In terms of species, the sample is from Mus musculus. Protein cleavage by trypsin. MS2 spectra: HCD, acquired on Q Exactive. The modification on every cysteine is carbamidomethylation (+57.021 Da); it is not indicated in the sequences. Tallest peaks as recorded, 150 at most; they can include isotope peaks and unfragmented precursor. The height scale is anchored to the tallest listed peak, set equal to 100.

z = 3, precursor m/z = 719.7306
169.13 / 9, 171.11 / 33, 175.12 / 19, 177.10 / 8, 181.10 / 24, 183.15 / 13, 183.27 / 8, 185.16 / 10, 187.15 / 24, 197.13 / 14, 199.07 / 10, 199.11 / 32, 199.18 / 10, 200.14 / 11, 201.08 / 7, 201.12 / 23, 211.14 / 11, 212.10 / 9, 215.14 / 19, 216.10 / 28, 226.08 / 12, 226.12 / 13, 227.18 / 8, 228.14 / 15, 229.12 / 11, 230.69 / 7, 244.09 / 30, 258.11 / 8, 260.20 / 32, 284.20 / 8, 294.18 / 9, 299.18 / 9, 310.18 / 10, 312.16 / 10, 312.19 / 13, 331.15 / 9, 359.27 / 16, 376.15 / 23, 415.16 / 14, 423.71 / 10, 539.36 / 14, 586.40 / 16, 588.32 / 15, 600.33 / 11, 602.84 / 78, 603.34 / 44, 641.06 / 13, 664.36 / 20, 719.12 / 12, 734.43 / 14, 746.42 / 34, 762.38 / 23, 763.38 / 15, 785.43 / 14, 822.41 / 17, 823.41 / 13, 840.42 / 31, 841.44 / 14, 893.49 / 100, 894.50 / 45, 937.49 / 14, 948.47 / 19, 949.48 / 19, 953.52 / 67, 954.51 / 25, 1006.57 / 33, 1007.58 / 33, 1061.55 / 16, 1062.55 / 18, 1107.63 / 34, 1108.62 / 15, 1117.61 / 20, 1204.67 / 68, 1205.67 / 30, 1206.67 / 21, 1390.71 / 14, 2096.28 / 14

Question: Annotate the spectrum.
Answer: 260.20 (y2) | 359.27 (y3) | 586.40 (y5) | 746.42 (y6) | 893.49 (y7) | 1006.57 (y8) | 1107.63 (y9) | 1204.67 (y10) | 602.84 (y10^2+) | 244.09 (b2) | 415.16 (b4) | 840.42 (b8) | 953.52 (b9) | 226.08 (b2-H2O) | 822.41 (b8-H2O) | 216.10 (a2) | 171.11 (internal-PT-CO) | 181.10 (internal-PT-H2O) | 183.15 (internal-PL-CO) | 187.15 (internal-TI-CO) | 197.13 (internal-TI-H2O) | 199.11 (internal-PT) | 200.14 (internal-NI-CO) | 201.12 (internal-LS) | 211.14 (internal-PL) | 215.14 (internal-TI) | 228.14 (internal-NI) | 294.18 (internal-LPT-H2O) | 312.19 (internal-LPT) | 603.34 (y10^2+ isotope) | 823.41 (b8-H2O isotope) | 894.50 (y7 isotope) | 954.51 (b9 isotope) | 1007.58 (y8 isotope) | 1205.67 (y10 isotope) | 1206.67 (y10 2nd isotope)

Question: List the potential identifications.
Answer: NEGNKPLSLPTIFCNIVLK (99%)

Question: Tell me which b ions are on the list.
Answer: b2, b4, b8 and b9.

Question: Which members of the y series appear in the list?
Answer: y2, y3, y5, y6, y7, y8, y9 and y10.

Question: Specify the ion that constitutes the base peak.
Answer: For m/z 893.49, the assignment is y7: the last 7 residues (FCNIVLK), charge 1+.

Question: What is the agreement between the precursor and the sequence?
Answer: The m/z calculates to 719.7294, so the error is +1.7 ppm.